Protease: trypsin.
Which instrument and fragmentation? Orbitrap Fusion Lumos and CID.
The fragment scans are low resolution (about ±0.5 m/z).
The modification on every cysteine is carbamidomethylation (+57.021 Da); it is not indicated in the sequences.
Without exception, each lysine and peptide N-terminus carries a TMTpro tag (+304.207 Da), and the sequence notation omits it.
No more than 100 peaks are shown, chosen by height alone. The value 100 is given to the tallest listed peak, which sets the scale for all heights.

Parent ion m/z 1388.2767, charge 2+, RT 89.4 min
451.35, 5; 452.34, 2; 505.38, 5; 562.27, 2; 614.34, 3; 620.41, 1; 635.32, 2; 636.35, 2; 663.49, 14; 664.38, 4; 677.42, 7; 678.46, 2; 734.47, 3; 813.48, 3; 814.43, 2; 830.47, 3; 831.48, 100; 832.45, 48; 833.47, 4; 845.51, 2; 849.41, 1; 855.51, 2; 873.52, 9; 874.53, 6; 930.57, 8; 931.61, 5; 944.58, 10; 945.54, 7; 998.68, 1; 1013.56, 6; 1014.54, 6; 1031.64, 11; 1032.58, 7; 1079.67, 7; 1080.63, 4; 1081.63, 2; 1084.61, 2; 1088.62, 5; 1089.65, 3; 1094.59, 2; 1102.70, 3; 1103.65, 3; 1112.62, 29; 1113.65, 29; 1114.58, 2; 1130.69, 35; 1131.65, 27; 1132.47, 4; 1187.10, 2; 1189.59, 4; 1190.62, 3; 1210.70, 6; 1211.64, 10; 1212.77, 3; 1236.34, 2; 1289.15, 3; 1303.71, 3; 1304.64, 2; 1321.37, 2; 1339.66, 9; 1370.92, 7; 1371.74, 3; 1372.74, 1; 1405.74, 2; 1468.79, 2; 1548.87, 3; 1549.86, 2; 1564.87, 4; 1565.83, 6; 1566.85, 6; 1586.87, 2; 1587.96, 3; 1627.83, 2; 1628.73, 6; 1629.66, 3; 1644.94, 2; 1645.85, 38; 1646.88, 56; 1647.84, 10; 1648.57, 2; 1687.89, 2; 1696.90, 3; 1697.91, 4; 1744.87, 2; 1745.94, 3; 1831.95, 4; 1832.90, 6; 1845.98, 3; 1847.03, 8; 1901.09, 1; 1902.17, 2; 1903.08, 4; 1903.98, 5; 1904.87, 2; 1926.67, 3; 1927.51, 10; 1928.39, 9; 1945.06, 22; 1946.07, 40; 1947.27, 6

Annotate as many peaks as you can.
[(451.35, "y1"), (677.42, "y3"), (734.47, "y4"), (831.48, "y5"), (930.57, "y6"), (1088.62, "y8"), (1189.59, "y9"), (1303.71, "y10"), (1548.87, "y13"), (1645.85, "y14"), (1831.95, "y16"), (1903.08, "y17"), (505.38, "b2"), (663.49, "b4"), (873.52, "b6"), (944.58, "b7"), (1130.69, "b9"), (1371.74, "b12"), (1586.87, "b14"), (1687.89, "b15"), (1845.98, "b17"), (1945.06, "b18"), (813.48, "y5-18"), (1627.83, "y14-18"), (855.51, "b6-18"), (1112.62, "b9-18"), (1113.65, "b9-17"), (635.32, "a4"), (845.51, "a6"), (1102.70, "a9"), (1031.64, "y7 or b8"), (452.34, "y1 iso1"), (664.38, "b4 iso1"), (678.46, "y3 iso1"), (832.45, "y5 iso1"), (874.53, "b6 iso1"), (931.61, "y6 iso1"), (945.54, "b7 iso1"), (1089.65, "y8 iso1"), (1114.58, "b9-17 iso1"), (1131.65, "b9 iso1"), (1190.62, "y9 iso1"), (1304.64, "y10 iso1"), (1372.74, "b12 iso1"), (1549.86, "y13 iso1"), (1903.98, "y17 iso1")]

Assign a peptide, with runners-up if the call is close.
#1 TVGTPIASVPGSTNTGTVPGPEK, 0.99

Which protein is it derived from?
26S proteasome non-ATPase regulatory subunit 1 (Psmd1, O88761), residues 270 to 292.

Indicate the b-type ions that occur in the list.
b2, b4, b6, b7, b9, b12, b14, b15, b17 and b18.